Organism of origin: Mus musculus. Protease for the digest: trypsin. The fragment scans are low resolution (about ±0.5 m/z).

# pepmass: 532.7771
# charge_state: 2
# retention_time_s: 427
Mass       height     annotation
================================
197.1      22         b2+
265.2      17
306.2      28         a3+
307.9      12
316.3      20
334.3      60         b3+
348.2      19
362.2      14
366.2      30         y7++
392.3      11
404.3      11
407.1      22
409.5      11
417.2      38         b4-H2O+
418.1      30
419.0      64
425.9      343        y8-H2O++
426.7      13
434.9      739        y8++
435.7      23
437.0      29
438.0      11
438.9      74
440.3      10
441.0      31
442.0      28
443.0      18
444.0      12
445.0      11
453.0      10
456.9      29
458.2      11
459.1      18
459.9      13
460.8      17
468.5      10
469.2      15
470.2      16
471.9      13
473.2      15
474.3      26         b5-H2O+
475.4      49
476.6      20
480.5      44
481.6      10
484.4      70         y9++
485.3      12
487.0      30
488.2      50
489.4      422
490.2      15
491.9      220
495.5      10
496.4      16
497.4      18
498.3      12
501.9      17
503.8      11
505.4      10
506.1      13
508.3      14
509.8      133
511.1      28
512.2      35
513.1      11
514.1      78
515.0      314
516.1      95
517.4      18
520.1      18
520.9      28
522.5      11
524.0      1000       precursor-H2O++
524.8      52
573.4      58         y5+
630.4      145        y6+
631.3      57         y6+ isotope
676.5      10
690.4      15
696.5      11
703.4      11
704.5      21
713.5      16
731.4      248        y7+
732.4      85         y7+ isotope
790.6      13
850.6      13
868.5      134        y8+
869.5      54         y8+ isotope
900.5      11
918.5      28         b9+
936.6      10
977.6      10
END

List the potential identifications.
PVHTGPNSQK (confidence 99%)

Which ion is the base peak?
m/z 524.0 represents precursor-H2O++, namely the whole peptide after loss of water.

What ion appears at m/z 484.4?
Ion: y9++. m/z: 484.4. Corresponds to the last 9 residues (VHTGPNSQK), charge 2+.

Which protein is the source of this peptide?
A-kinase anchor protein 12 (Akap12, Q9WTQ5), residues 1255 to 1264.